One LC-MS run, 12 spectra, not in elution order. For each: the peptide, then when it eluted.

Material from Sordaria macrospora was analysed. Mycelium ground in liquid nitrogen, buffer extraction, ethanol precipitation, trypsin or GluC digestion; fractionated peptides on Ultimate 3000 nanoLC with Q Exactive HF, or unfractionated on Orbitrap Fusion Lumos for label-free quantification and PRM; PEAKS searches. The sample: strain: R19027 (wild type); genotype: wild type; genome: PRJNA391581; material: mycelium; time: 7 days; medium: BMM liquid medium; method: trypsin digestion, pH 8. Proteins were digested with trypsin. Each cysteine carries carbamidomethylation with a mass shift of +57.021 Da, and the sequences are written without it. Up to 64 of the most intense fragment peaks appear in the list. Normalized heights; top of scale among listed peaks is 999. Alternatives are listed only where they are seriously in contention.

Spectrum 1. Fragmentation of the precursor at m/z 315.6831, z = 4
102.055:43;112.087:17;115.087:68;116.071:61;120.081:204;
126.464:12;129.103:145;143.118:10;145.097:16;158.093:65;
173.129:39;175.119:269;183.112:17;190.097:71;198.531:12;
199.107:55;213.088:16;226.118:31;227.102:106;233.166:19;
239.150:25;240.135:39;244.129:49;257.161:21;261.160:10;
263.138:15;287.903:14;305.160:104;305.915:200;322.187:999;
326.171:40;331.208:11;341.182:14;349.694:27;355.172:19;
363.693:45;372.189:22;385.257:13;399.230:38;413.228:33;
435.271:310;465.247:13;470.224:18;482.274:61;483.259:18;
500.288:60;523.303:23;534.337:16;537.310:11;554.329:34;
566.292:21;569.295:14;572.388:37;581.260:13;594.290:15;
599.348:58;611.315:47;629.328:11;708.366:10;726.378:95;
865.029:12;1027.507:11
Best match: KQKDPEVLFR, 0.99
Ions assigned: 175.119 = y1 +R, 322.187 = y2 +F, 435.271 = y3 +L, 534.337 = y4 +V, 257.161 = b2 +KQ, 385.257 = b3 +K, 500.288 = b4 +D, 726.378 = b6 +PE, 363.693 = b6(2+), 413.228 = b7(2+) +V, 158.093 = y1-NH3, 305.160 = y2-NH3, 239.150 = b2-H2O, 240.135 = b2-NH3, 120.081 = b2-H2O(2+), 482.274 = b4-H2O, 483.259 = b4-NH3, 708.366 = b6-H2O, 199.107 = internal PE-CO, 213.088 = internal DP, 227.102 = internal PE, 233.166 = internal LF-CO, 244.129 = internal KD, 261.160 = internal LF, 326.171 = internal PEV, 341.182 = internal KDP, 372.189 = internal QKD, 470.224 = internal KDPE, 102.055 = imm E, 112.087 = imm R-NH3
Eluted at 15.1 min

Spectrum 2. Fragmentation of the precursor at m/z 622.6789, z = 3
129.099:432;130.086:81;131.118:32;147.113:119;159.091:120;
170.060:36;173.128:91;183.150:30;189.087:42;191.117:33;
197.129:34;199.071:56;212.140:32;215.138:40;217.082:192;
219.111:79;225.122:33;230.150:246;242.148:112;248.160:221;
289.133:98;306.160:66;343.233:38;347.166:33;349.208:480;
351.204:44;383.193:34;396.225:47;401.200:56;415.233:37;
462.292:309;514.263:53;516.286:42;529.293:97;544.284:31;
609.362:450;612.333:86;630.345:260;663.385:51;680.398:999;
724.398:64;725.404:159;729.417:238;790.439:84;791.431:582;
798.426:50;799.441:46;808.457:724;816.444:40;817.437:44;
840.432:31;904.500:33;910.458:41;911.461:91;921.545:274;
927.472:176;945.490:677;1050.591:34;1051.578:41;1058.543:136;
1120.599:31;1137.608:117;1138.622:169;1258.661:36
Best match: TKLGETVSELQAFLTTK, 0.99
Ions assigned: 147.113 = y1 +K, 248.160 = y2 +T, 349.208 = y3 +T, 462.292 = y4 +L, 609.362 = y5 +F, 680.398 = y6 +A, 808.457 = y7 +Q, 921.545 = y8 +L, 1050.591 = y9 +E, 1137.608 = y10 +S, 230.150 = b2 +TK, 343.233 = b3 +L, 529.293 = b5 +GE, 630.345 = b6 +T, 729.417 = b7 +V, 816.444 = b8 +S, 945.490 = b9 +E, 130.086 = y1-NH3, 790.439 = y7-H2O, 791.431 = y7-NH3, 1120.599 = y10-NH3, 212.140 = b2-H2O, 612.333 = b6-H2O, 798.426 = b8-H2O, 927.472 = b9-H2O, 189.087 = internal SE-CO, 191.117 = internal AF-CO, 197.129 = internal LT-H2O, 199.071 = internal SE-H2O, 215.138 = internal LT, 217.082 = internal SE, 219.111 = internal AF, 242.148 = internal LQ, 401.200 = internal LGET
Eluted at 73.7 min

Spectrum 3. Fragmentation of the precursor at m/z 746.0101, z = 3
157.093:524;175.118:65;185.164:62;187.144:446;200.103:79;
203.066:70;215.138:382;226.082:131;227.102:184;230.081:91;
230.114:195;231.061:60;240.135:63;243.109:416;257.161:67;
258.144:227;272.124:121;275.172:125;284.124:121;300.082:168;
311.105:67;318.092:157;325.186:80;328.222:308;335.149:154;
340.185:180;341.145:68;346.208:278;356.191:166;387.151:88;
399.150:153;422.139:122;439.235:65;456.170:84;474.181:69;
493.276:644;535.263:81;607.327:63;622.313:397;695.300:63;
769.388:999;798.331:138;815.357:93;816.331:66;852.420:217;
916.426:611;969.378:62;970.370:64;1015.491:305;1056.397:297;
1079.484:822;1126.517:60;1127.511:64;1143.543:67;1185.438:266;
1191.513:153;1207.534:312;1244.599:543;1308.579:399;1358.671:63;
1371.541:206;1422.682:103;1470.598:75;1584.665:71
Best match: GVDDSVNQLTQYM[Oxidation]FEFAQK, 0.99
Ions assigned: 275.172 = y2 +QK, 346.208 = y3 +A, 493.276 = y4 +F, 622.313 = y5 +E, 769.388 = y6 +F, 916.426 = y7 +M[Oxidation], 1079.484 = y8 +Y, 1207.534 = y9 +Q, 1308.579 = y10 +T, 272.124 = b3 +GVD, 387.151 = b4 +D, 474.181 = b5 +S, 815.357 = b8 +VNQ, 257.161 = y2-H2O, 258.144 = y2-NH3, 852.420 = y7-CH4SO, 1015.491 = y8-CH4SO, 1143.543 = y9-CH4SO, 1244.599 = y10-CH4SO, 456.170 = b5-H2O, 798.331 = b8-NH3, 187.144 = internal LT-CO, 200.103 = internal AQ, 203.066 = internal DS, 215.138 = internal LT, 230.114 = internal TQ, 231.061 = internal DD, 243.109 = internal NQ, 300.082 = internal DDS-H2O, 311.105 = internal YM[Oxidation], 318.092 = internal DDS, 356.191 = internal NQL
Eluted at 74.6 min

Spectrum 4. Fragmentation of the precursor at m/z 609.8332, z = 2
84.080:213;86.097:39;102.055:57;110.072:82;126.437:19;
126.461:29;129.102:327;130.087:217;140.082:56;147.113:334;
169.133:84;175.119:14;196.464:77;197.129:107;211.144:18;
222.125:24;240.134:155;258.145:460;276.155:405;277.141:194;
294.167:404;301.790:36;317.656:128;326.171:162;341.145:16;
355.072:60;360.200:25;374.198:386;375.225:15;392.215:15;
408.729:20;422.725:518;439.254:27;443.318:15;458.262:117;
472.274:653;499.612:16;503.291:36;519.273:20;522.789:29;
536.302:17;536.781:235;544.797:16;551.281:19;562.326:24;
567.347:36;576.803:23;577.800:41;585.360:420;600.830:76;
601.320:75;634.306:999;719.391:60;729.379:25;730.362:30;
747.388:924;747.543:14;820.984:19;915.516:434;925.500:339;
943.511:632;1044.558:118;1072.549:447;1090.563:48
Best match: HRPQDLPVEK, 0.99
Ions assigned: 147.113 = y1 +K, 276.155 = y2 +E, 375.225 = y3 +V, 472.274 = y4 +P, 585.360 = y5 +L, 925.500 = y8 +PQD, 294.167 = b2 +HR, 634.306 = b5 +PQD, 317.656 = b5(2+), 747.388 = b6 +L, 374.198 = b6(2+), 422.725 = b7(2+) +P, 943.511 = b8 +V, 1072.549 = b9 +E, 536.781 = b9(2+), 129.102 = y1-H2O, 130.087 = y1-NH3, 258.145 = y2-H2O, 567.347 = y5-H2O, 277.141 = b2-NH3, 729.379 = b6-H2O, 730.362 = b6-NH3, 719.391 = a6, 915.516 = a8, 1044.558 = a9, 600.830 = prec-H2O(2+), 601.320 = prec-NH3(2+), 169.133 = internal PV-CO, 197.129 = internal PV, 211.144 = internal LP, 326.171 = internal DLP, 341.145 = internal PQD, 439.254 = internal LPVE, 551.281 = internal PQDLP, 84.080 = imm K-NH3, 86.097 = imm L/I, 102.055 = imm E, 110.072 = imm H
Eluted at 6.6 min

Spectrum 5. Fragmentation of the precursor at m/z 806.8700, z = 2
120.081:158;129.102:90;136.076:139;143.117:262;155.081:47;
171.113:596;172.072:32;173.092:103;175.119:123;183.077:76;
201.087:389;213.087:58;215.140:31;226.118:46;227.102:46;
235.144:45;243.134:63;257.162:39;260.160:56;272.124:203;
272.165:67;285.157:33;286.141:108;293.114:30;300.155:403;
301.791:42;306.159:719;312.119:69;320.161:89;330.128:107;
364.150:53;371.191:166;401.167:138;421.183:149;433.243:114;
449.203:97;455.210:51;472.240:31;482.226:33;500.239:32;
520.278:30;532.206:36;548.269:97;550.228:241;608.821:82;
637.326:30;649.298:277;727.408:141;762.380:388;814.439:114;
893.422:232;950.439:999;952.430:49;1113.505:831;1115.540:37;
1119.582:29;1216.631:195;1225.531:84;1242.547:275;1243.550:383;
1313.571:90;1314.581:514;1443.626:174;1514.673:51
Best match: VAEAEYGMLVEDMR, 0.99
Ions assigned: 175.119 = y1 +R, 306.159 = y2 +M, 421.183 = y3 +D, 550.228 = y4 +E, 649.298 = y5 +V, 762.380 = y6 +L, 893.422 = y7 +M, 950.439 = y8 +G, 1113.505 = y9 +Y, 1242.547 = y10 +E, 1313.571 = y11 +A, 171.113 = b2 +VA, 300.155 = b3 +E, 371.191 = b4 +A, 500.239 = b5 +E, 1225.531 = y10-NH3, 482.226 = b5-H2O, 143.117 = a2, 472.240 = a5, 173.092 = internal AE-CO, 183.077 = internal AE-H2O, 201.087 = internal AE, 272.124 = internal AEA, 293.114 = internal EY, 312.119 = internal EAE-H2O, 330.128 = internal EAE, 364.150 = internal AEY, 401.167 = internal AEAE, 136.076 = imm Y, 1243.550 = y10 13C
Eluted at 61.1 min

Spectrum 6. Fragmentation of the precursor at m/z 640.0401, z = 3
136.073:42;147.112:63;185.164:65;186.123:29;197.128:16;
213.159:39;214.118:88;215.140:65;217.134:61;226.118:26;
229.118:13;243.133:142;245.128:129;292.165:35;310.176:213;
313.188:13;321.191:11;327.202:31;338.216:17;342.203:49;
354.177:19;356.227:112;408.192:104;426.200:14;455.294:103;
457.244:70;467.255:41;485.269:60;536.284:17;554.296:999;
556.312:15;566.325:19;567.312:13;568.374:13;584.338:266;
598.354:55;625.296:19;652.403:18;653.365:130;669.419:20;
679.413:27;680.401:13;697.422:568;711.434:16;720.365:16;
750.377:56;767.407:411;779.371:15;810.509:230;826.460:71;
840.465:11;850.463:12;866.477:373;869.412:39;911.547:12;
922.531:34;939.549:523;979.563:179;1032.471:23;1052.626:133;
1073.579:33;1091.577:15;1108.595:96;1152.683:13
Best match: NKIVEILEIVNVPFYK, 0.99
Ions assigned: 147.112 = y1 +K, 310.176 = y2 +Y, 457.244 = y3 +F, 554.296 = y4 +P, 653.365 = y5 +V, 767.407 = y6 +N, 866.477 = y7 +V, 979.563 = y8 +I, 1108.595 = y9 +E, 356.227 = b3 +NKI, 455.294 = b4 +V, 584.338 = b5 +E, 697.422 = b6 +I, 810.509 = b7 +L, 939.549 = b8 +E, 1052.626 = b9 +I, 292.165 = y2-H2O, 536.284 = y4-H2O, 750.377 = y6-NH3, 1091.577 = y9-NH3, 226.118 = b2-NH3, 338.216 = b3-H2O, 566.325 = b5-H2O, 567.312 = b5-NH3, 679.413 = b6-H2O, 680.401 = b6-NH3, 922.531 = b8-NH3, 185.164 = internal IV-CO, 186.123 = internal VN-CO, 197.128 = internal VP, 213.159 = internal IV, 214.118 = internal VN, 215.140 = internal EI-CO, 217.134 = internal PF-CO, 229.118 = internal VE, 243.133 = internal EI, 245.128 = internal PF, 313.188 = internal VNV, 327.202 = internal IVN, 342.203 = internal IVE, 408.192 = internal PFY, 136.073 = imm Y
Eluted at 89.6 min

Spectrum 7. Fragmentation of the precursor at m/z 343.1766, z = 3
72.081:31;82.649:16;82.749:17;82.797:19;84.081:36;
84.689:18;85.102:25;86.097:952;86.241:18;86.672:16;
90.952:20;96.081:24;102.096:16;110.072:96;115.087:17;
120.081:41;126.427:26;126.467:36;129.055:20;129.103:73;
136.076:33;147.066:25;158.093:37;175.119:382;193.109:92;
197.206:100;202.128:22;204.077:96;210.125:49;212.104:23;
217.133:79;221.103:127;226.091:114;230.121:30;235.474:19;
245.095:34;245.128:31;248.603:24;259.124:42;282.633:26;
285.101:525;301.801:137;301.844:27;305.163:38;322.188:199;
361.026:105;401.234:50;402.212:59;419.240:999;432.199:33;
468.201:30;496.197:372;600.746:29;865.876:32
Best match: HM[Oxidation]PNIPFR, 0.99
Ions assigned: 175.119 = y1 +R, 322.188 = y2 +F, 419.240 = y3 +P, 210.125 = y3(2+), 285.101 = b2 +HM[Oxidation], 496.197 = b4 +PN, 248.603 = b4(2+), 158.093 = y1-NH3, 305.163 = y2-NH3, 402.212 = y3-NH3, 221.103 = b2-CH4SO, 432.199 = b4-CH4SO, 468.201 = a4, 212.104 = internal PN, 217.133 = internal PF-CO, 245.095 = internal M[Oxidation]P, 245.128 = internal PF, 86.097 = imm L/I, 110.072 = imm H, 120.081 = imm F
Eluted at 22.9 min

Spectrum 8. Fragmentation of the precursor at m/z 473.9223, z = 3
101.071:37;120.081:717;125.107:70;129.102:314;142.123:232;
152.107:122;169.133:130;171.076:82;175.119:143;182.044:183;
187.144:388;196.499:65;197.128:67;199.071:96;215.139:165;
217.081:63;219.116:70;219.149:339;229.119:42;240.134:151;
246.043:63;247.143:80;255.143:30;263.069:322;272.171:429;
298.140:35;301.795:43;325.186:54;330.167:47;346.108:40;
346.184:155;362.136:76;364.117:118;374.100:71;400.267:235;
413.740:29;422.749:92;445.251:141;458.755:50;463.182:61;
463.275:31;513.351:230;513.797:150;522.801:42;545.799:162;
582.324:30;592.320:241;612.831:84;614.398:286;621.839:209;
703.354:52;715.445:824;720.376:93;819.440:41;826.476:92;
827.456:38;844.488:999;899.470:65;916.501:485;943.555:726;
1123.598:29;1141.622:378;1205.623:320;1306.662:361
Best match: LTDM[Oxidation]VETTLKPR, 0.99
Ions assigned: 175.119 = y1 +R, 272.171 = y2 +P, 400.267 = y3 +K, 513.351 = y4 +L, 614.398 = y5 +T, 715.445 = y6 +T, 844.488 = y7 +E, 422.749 = y7(2+), 943.555 = y8 +V, 545.799 = y9(2+) +M[Oxidation], 1205.623 = y10 +D, 1306.662 = y11 +T, 215.139 = b2 +LT, 330.167 = b3 +D, 255.143 = y2-NH3, 826.476 = y7-H2O, 827.456 = y7-NH3, 413.740 = y7-H2O(2+), 463.275 = y8-H2O(2+), 1141.622 = y10-CH4SO, 197.128 = b2-H2O, 187.144 = a2, 199.071 = internal TD-H2O, 217.081 = internal TD, 229.119 = internal VE, 263.069 = internal DM[Oxidation], 346.108 = internal TDM[Oxidation]-H2O, 362.136 = internal DM[Oxidation]V, 364.117 = internal TDM[Oxidation]
Further peaks fit a co-eluting peptide: FVEKPVQFVGNR/3 at m/z 473.93, with 247.143 = b2, 346.184 = y3, 445.251 = y4, 592.320 = y5, 720.376 = y6, 916.501 = y8
Eluted at 32.8 min

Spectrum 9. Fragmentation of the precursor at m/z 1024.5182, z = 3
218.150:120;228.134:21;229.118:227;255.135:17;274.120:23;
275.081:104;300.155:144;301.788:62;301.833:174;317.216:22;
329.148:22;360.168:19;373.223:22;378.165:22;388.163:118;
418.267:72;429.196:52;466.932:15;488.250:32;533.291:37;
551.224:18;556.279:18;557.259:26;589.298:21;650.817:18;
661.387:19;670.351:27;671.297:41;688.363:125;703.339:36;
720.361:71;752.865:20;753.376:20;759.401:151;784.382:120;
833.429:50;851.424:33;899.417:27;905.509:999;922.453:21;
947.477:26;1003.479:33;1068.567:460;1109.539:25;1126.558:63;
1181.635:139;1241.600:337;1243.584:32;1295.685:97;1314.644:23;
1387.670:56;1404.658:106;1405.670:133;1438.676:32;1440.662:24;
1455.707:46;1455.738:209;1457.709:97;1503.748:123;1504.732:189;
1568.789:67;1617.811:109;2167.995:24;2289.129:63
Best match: DLAEQNIDKVDYVICNLYPFKDTVAK, 0.99
Ions assigned: 218.150 = y2 +AK, 317.216 = y3 +V, 418.267 = y4 +T, 533.291 = y5 +D, 661.387 = y6 +K, 905.509 = y8 +PF, 1068.567 = y9 +Y, 1181.635 = y10 +L, 1295.685 = y11 +N, 1455.738 = y12 +C, 1568.789 = y13 +I, 229.118 = b2 +DL, 300.155 = b3 +A, 429.196 = b4 +E, 557.259 = b5 +Q, 671.297 = b6 +N, 784.382 = b7 +I, 899.417 = b8 +D, 1126.558 = b10 +KV, 1241.600 = b11 +D, 1404.658 = b12 +Y, 1503.748 = b13 +V, 1438.676 = y12-NH3, 1109.539 = b10-NH3, 228.134 = internal NI, 274.120 = internal IC, 275.081 = internal CN, 373.223 = internal PFK, 378.165 = internal VDY, 388.163 = internal ICN, 488.250 = internal NLYP, 551.224 = internal CNLY, 589.298 = internal PFKDT, 688.363 = internal PFKDTV, 1405.670 = b12 13C
Eluted at 86.4 min

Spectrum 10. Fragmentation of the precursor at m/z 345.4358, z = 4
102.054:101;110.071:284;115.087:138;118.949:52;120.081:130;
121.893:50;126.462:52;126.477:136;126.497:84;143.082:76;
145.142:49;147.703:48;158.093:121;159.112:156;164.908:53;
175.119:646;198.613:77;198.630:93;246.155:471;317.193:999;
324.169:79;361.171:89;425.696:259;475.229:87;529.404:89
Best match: SVHYPHEVIAAR, 0.99
Ions assigned: 175.119 = y1 +R, 246.155 = y2 +A, 317.193 = y3 +A, 324.169 = b3 +SVH, 361.171 = b6(2+) +YPH, 425.696 = b7(2+) +E, 475.229 = b8(2+) +V, 158.093 = y1-NH3, 159.112 = a2, 115.087 = internal AA-CO, 143.082 = internal AA, 102.054 = imm E, 110.071 = imm H
Eluted at 16.3 min

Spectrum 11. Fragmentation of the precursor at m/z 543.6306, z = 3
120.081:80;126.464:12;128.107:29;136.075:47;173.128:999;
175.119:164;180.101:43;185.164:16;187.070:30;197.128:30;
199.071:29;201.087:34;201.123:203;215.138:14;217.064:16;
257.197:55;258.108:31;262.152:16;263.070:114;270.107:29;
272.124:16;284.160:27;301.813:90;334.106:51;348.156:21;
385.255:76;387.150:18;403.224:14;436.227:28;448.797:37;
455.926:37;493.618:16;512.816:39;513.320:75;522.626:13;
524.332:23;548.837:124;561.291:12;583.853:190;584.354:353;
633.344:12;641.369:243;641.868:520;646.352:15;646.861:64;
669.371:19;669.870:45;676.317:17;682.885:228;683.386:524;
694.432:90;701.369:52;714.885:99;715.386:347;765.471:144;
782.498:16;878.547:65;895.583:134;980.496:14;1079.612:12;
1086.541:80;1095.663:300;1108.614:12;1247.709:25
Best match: SLM[Oxidation]DAAEIAGLRPLR, 0.99
Ions assigned: 175.119 = y1 +R, 385.255 = y3 +PL, 782.498 = y7, 895.583 = y8 +I, 512.816 = y9(2+) +E, 1095.663 = y10 +A, 583.853 = y11(2+) +A, 641.369 = y12(2+) +D, 714.885 = y13(2+) +M[Oxidation], 201.123 = b2 +SL, 348.156 = b3 +M[Oxidation], 524.332 = y4-NH3, 694.432 = y6-NH3, 765.471 = y7-NH3, 682.885 = y13-CH4SO(2+), 284.160 = b3-CH4SO, 173.128 = a2, 187.070 = internal DA, 201.087 = internal AE, 258.108 = internal DAA, 263.070 = internal M[Oxidation]D, 272.124 = internal AAE, 334.106 = internal M[Oxidation]DA, 387.150 = internal DAAE
Eluted at 57.4 min

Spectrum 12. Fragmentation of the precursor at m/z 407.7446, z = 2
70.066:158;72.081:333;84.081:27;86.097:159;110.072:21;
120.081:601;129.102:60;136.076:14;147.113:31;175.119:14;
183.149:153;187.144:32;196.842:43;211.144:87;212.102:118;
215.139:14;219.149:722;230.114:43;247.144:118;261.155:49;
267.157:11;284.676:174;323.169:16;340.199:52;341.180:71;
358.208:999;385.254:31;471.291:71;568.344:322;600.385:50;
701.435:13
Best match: VFPLPNK, 0.99
Ions assigned: 147.113 = y1 +K, 261.155 = y2 +N, 358.208 = y3 +P, 471.291 = y4 +L, 568.344 = y5 +P, 284.676 = y5(2+), 247.144 = b2 +VF, 129.102 = y1-H2O, 340.199 = y3-H2O, 341.180 = y3-NH3, 219.149 = a2, 183.149 = internal PL-CO, 211.144 = internal PL, 212.102 = internal PN, 70.066 = imm P, 72.081 = imm V, 84.081 = imm K-NH3, 86.097 = imm L/I, 120.081 = imm F
Eluted at 34.5 min